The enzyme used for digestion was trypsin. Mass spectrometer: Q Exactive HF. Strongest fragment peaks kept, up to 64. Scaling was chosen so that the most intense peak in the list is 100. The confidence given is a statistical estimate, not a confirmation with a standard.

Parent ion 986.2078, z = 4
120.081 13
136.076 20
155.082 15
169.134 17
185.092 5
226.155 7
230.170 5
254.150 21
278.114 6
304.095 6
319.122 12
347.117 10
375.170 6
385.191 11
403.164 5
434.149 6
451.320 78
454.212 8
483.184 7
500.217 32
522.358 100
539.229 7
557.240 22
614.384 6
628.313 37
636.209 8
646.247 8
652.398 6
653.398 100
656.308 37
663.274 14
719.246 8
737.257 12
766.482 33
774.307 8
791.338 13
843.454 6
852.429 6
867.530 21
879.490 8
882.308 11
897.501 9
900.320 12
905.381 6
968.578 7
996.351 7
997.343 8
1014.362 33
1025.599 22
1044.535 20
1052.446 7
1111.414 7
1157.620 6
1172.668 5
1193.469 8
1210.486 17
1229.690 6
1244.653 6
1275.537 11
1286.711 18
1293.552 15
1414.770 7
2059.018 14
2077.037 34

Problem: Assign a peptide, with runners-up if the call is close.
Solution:
1) C[Carbamidomethyl]WSSDTYNPVPGVMDGVPSSNNYQGGFGTTLMAK[TMTpro] - confident

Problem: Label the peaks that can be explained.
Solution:
ion	m/z
imm(F)	120.081
imm(Y)	136.076
int. PG	155.082
int. PS	185.092
int. VPG	254.150
int. YN	278.114
int. MDG	304.095
a(2)	319.122
b(2)	347.117
int. YNP	375.170
int. PGVM	385.191
int. GVMD	403.164
b(3)	434.149
y(1)	451.320
int. PGVMD	500.217
y(2)	522.358
int. PGVMDG	557.240
b(5)	636.209
y(3)	653.398
int. PSSNNY	663.274
b(6)-H2O	719.246
b(6)	737.257
y(4)	766.482
y(5)	867.530
b(7)-H2O	882.308
b(7)	900.320
y(6)	968.578
b(8)-H2O	996.351
b(8)-NH3	997.343
b(8)	1014.362
y(7)	1025.599
b(9)	1111.414
y(8)	1172.668
b(10)-NH3	1193.469
b(10)	1210.486
y(9)	1229.690
y(10)	1286.711
y(11)	1414.770
y(17)-H2O	2059.018
y(17)	2077.037